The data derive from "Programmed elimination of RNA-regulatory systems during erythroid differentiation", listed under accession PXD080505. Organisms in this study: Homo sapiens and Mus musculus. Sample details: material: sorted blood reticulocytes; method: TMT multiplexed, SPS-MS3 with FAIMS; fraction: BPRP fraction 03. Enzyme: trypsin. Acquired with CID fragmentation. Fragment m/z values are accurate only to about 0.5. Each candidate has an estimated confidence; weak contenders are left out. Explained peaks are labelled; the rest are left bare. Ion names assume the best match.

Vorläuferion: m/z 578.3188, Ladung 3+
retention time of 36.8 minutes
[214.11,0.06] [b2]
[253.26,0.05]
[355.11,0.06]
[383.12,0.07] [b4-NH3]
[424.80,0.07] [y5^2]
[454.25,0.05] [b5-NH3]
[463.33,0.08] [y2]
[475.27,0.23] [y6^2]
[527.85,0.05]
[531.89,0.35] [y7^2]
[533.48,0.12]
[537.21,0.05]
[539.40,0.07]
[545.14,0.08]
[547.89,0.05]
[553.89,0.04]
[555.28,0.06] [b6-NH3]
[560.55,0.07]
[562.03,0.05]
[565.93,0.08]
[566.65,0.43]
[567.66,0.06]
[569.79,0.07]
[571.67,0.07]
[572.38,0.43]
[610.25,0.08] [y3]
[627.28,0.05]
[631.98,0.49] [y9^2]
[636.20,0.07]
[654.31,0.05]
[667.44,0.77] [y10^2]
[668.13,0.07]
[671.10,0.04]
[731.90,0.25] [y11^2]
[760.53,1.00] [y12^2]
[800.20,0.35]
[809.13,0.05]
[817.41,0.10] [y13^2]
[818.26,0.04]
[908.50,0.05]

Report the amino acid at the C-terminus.
Lysine (K).

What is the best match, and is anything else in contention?
VNGEATVLTTHFSK[TMT6plex] (almost certain)

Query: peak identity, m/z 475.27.
At m/z 475.27: y6^2, corresponding to the last 6 residues (TTHFSK), charge 2+.

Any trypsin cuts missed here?
No site was missed.